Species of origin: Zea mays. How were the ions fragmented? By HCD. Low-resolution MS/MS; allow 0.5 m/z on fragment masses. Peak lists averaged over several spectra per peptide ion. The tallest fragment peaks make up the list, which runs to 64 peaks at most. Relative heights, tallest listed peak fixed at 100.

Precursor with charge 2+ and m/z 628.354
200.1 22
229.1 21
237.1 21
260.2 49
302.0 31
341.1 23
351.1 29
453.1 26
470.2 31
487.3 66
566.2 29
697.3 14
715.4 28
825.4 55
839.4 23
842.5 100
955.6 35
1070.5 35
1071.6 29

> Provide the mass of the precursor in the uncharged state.
The calculation (m/z − 1.00728) × 2 returns 1254.693 Da.

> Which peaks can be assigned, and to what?
* 260.2 = y2
* 487.3 = y4
* 842.5 = y7
* 955.6 = y8
* 1070.5 = y9
* 470.2 = y4-NH3
* 697.3 = y6-NH3
* 825.4 = y7-NH3
* 1071.6 = y9+i

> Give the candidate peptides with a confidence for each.
* ANDIQNINILK (prob. 0.99)

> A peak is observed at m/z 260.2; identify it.
m/z 260.2 is labelled y2, which refers to the last 2 residues (LK), charge 1+.

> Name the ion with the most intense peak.
m/z 842.5, ion y7, the last 7 residues (QNINILK), charge 1+.